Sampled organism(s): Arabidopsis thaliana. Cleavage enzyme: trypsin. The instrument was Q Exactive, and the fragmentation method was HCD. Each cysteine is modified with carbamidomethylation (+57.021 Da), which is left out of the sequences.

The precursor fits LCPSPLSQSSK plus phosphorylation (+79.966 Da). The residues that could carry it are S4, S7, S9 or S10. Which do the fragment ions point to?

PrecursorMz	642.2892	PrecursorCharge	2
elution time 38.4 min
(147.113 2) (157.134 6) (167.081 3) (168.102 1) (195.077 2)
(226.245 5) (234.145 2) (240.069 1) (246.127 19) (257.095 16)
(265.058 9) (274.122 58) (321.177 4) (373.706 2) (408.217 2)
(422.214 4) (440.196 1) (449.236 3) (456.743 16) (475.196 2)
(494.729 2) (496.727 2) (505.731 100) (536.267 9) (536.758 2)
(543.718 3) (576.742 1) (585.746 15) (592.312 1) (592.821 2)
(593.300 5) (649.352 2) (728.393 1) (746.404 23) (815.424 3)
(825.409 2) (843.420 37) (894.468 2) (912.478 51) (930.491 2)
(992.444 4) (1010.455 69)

The modification is placed on S4, which gives LCPS(ph)PLSQSSK. y5 at 536.267, y6 at 649.352 and y7 at 746.404 can be matched with the modification on S4, but not with it on S7. Putting the modification on S4 matches y3 at 321.177, y5 at 536.267 and y7 at 746.404; putting it on S9 does not. Supporting ion data: y3 at 321.177, y5 at 536.267 and y7 at 746.404. Fit: S4, not S10.

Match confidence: confident, 99%
Peak identities: y1 = 147.113, y2 = 234.145, a2 = 246.127, int(PS(ph)) = 265.058, b2 = 274.122, y3 = 321.177, y7^2+ = 373.706, y8-98^2+ = 408.217, b4-98 = 440.196, y4 = 449.236, y9-98^2+ = 456.743, int(PS(ph)PL) = 475.196, y9-18^2+ = 496.727, y9^2+ = 505.731, y5 = 536.267, y10-98^2+ = 536.758, y10-18^2+ = 576.742, y10^2+ = 585.746, prec-98^2+ = 593.300, y6 = 649.352, y7-18 = 728.393, y7 = 746.404, y8-98 = 815.424, y9-98 = 912.478, y9-18 = 992.444, y9 = 1010.455